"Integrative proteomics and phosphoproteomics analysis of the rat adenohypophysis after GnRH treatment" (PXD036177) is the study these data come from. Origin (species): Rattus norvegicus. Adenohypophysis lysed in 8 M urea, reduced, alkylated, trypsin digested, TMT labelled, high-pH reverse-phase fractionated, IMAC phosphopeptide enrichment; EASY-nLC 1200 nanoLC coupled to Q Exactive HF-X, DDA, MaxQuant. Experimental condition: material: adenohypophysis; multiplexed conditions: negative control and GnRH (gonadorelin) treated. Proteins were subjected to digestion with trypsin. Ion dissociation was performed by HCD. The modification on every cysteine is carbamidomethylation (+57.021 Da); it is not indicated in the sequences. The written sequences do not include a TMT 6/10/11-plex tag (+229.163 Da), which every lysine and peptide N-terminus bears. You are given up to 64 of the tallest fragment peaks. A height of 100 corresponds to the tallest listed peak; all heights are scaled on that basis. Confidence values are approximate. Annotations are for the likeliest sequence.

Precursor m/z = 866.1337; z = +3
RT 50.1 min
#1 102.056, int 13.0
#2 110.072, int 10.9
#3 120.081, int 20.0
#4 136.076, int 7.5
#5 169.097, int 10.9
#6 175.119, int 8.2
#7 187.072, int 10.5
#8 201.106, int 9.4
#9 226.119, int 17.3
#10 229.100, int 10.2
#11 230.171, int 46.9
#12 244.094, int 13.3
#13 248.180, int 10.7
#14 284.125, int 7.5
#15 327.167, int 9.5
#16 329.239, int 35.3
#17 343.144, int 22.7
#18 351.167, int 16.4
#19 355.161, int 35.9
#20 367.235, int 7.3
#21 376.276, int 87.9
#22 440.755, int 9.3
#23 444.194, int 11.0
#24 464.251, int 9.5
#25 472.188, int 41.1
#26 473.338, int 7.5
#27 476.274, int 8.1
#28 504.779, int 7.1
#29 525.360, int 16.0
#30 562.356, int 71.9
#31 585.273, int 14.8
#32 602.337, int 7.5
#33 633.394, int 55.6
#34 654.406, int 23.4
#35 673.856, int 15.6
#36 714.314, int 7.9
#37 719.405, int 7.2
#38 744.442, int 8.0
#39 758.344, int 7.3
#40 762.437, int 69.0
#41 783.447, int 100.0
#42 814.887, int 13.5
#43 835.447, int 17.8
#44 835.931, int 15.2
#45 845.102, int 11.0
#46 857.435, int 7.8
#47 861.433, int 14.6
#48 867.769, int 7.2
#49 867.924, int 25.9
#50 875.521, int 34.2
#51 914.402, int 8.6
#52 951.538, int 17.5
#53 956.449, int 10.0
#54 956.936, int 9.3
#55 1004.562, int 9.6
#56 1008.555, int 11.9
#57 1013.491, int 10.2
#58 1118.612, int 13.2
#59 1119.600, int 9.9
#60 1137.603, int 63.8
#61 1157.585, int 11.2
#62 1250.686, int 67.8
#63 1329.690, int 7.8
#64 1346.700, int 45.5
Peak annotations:
  376.276 y1 +K
  562.356 y2 +W
  633.394 y3 +A
  762.437 y4 +E
  875.521 y5 +I
  1004.562 y6 +E
  1118.612 y7 +N
  1346.700 y9 +PM
  673.856 y9++
  329.239 b1 +V
  525.360 b3 +PV
  654.406 b4 +E
  783.447 b5 +E
  951.538 b7 +PA
  1008.555 b8 +G
  1137.603 b9 +E
  1250.686 b10 +L
  1119.600 b9-H2O
  169.097 PA internal
  187.072 GE internal
  201.106 PM-CO internal
  226.119 PAG internal
  229.100 PM internal
  244.094 NE internal
  343.144 PMN internal
  355.161 EPAG internal
  472.188 PMNE internal
  585.273 PMNEI internal
  714.314 PMNEIE internal
  102.056 immonium E
  230.171 tag ion
Ranking:
1. VPVEEPAGELPMNEIEAWK, 99%
Modifications: only the fixed ones
Formula: C112[13C]8H188N24[15N]2O35S
Error: +5.1 ppm
Matched intensity: 74%
Bond coverage: 15 of 18
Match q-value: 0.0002
Protein match: 5'-3' exonuclease PLD3 (Pld3, Q5FVH2)
Position in protein: 12-30
Species: Rattus norvegicus
Observed mass: 2595.379 Da